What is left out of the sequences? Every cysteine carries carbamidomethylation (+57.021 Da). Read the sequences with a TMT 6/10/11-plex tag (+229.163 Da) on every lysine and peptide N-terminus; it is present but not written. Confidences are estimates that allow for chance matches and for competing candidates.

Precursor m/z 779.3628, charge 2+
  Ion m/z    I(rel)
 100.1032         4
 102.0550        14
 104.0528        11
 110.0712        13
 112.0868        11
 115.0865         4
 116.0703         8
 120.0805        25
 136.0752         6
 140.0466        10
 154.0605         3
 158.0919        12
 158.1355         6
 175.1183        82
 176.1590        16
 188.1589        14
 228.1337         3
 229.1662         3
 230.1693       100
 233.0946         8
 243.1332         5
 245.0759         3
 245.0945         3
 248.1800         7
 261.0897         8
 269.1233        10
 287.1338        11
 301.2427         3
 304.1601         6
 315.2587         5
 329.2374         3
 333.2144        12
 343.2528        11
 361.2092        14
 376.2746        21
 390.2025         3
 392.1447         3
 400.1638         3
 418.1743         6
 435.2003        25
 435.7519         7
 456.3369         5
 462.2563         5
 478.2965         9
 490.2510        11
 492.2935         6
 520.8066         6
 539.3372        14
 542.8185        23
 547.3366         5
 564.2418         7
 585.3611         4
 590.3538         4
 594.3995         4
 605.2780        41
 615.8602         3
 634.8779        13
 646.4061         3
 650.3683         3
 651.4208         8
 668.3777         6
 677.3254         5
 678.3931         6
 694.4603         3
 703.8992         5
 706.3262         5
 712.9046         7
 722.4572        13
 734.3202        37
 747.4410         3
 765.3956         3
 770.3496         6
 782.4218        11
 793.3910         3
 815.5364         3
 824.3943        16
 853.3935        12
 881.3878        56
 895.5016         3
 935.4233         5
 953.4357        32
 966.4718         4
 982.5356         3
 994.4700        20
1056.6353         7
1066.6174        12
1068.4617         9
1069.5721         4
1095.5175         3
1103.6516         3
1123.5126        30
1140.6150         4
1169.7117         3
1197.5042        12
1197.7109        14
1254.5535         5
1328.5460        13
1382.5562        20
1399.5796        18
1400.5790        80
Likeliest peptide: MEDEFIEMER
Confidence: near certain
PTMs: only the fixed ones
Mass error: +3.6 ppm
Intensity explained: 57%
Bond coverage: 9 of 9
Protein match: Uncharacterized protein (NEMVEDRAFT_v1g160716, A7RMW0)
Protein positions: 31-40
Organism: Nematostella vectensis
Precursor neutral mass: 1556.711 Da
Fragment ions: 102.0550 is Imm-E, 104.0528 is Imm-M, 112.0868 is Imm-R-NH3, 120.0805 is Imm-F, 158.0919 is y1-NH3, 175.1183 is y1, 230.1693 is tag ion, 233.0946 is internal-EM-CO, 243.1332 is internal-IE, 245.0759 is internal-ED, 261.0897 is internal-EM, 287.1338 is y2-NH3, 304.1601 is y2, 333.2144 is a1, 361.2092 is b1, 390.2025 is internal-EFI, 392.1447 is internal-DEF, 418.1743 is y3-NH3, 435.2003 is y3, 462.2563 is a2, 490.2510 is b2, 564.2418 is y4, 605.2780 is b3, 677.3254 is y5, 706.3262 is a4, 734.3202 is b4, 770.3496 is precursor-H2O 2+, 824.3943 is y6, 853.3935 is a5, 881.3878 is b5, 935.4233 is y7-H2O, 953.4357 is y7, 966.4718 is a6, 994.4700 is b6, 1068.4617 is y8, 1095.5175 is a7, 1123.5126 is b7, 1197.5042 is y9, 1254.5535 is b8

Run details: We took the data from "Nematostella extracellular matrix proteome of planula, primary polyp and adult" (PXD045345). Species sampled: Nematostella vectensis. Experimental condition: material: decellularized mesoglea (extracellular matrix). The protein sample was treated with trypsin for digestion. Acquired on Q Exactive.